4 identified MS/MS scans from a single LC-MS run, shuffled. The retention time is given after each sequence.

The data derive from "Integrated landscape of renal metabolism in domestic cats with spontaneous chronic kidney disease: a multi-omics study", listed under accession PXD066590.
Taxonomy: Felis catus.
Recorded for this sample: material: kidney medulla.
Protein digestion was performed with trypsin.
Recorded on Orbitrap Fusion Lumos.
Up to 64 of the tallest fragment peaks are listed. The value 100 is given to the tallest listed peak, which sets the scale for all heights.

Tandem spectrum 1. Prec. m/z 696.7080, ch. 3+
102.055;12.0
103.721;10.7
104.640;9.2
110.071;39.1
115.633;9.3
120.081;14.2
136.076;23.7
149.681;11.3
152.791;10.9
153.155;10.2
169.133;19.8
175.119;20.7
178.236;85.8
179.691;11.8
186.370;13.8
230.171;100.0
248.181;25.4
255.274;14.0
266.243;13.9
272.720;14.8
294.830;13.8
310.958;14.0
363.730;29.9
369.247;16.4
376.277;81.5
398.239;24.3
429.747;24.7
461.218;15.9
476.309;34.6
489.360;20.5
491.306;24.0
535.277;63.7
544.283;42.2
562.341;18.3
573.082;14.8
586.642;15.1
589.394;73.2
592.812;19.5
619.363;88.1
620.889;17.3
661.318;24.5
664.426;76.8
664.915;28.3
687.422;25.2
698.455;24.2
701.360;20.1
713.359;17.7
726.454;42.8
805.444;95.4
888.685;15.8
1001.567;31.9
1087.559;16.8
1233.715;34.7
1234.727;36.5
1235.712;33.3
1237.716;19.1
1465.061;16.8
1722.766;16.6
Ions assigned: 376.277 (y1) | 491.306 (y2) | 562.341 (y3) | 619.363 (y4) | 805.444 (y5) | 1001.567 (y7) | 476.309 (b2) | 589.394 (b3) | 726.454 (b4) | 363.730 (b4^2) | 1087.559 (b7) | 544.283 (b7^2) | 592.812 (b8^2) | 535.277 (b7-H2O^2) | 698.455 (a4) | 110.071 (immonium H) | 120.081 (immonium F) | 230.171 (cleaved tag)
Candidate sequences:
1. [+229.1629]-FVIHC[+57.0215]NSPVWGADK[+229.1629] (99%)
RT: 95.9 min

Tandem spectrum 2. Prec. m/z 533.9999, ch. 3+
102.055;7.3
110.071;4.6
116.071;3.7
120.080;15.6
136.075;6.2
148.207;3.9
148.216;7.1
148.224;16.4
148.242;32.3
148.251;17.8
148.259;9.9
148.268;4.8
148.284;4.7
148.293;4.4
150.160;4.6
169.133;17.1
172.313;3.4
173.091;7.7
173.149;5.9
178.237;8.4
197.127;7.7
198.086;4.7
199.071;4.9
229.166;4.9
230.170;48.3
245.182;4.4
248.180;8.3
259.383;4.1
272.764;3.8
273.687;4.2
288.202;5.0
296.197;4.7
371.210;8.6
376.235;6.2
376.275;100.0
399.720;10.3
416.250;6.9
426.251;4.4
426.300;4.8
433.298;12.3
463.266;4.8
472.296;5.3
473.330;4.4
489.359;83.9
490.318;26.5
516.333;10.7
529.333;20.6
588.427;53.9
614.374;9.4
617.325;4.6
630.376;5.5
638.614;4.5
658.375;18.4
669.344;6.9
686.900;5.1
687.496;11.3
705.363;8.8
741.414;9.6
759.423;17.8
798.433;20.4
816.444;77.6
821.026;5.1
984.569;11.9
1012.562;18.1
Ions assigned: 376.275 (y1) | 489.359 (y2) | 245.182 (y2^2) | 588.427 (y3) | 687.496 (y4) | 416.250 (b1) | 529.333 (b2) | 658.375 (b3) | 759.423 (b4) | 816.444 (b5) | 1012.562 (b7) | 741.414 (b4-H2O) | 798.433 (b5-H2O) | 630.376 (a3) | 984.569 (a7) | 169.133 (internal PV-CO) | 197.127 (internal PV) | 296.197 (internal PVV) | 102.055 (immonium E) | 230.170 (cleaved tag)
Candidate sequences:
1. [+229.1629]-WIETGPVVLK[+229.1629] (99%)
RT: 130.4 min

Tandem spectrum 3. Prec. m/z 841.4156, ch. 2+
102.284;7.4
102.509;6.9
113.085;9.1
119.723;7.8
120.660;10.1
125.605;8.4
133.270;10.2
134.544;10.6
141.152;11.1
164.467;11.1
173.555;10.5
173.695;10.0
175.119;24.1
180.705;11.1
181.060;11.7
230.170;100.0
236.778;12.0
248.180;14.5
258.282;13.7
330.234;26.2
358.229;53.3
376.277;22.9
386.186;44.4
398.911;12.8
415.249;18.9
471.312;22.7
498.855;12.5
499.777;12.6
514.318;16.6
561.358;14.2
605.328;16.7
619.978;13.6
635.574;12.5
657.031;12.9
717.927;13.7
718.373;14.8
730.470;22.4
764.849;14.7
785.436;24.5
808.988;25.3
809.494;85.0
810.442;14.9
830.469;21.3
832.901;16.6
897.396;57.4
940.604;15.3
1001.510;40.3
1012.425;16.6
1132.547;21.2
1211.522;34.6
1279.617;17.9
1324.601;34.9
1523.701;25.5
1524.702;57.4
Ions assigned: 175.119 (y1) | 897.396 (y7) | 1012.425 (y8) | 1211.522 (y10) | 1324.601 (y11) | 358.229 (b1) | 471.312 (b2) | 785.436 (b5) | 1001.510 (b7) | 1132.547 (b8) | 1279.617 (b9) | 386.186 (y3-NH3) | 330.234 (a1) | 832.901 (prec-NH3^2) | 230.170 (cleaved tag)
Candidate sequences:
1. [+229.1629]-QLAQDSEMFPMR (99%)
RT: 96.2 min

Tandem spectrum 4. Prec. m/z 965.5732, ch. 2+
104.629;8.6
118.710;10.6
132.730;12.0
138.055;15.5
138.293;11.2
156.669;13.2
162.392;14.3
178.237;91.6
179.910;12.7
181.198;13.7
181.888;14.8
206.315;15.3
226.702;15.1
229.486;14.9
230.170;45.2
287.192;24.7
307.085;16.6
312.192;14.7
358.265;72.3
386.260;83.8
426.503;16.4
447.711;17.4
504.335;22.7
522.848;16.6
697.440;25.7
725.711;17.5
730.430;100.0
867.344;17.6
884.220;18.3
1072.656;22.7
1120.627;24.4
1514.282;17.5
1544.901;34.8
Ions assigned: 504.335 (y2) | 730.430 (y4) | 1120.627 (y7) | 1544.901 (y11) | 287.192 (b1) | 386.260 (b2) | 697.440 (b5) | 1072.656 (b8) | 358.265 (a2) | 312.192 (internal PLT) | 230.170 (cleaved tag)
Candidate sequences:
1. [+229.1629]-GVPLTIYVQPEQK[+229.1629] (99%)
RT: 118.9 min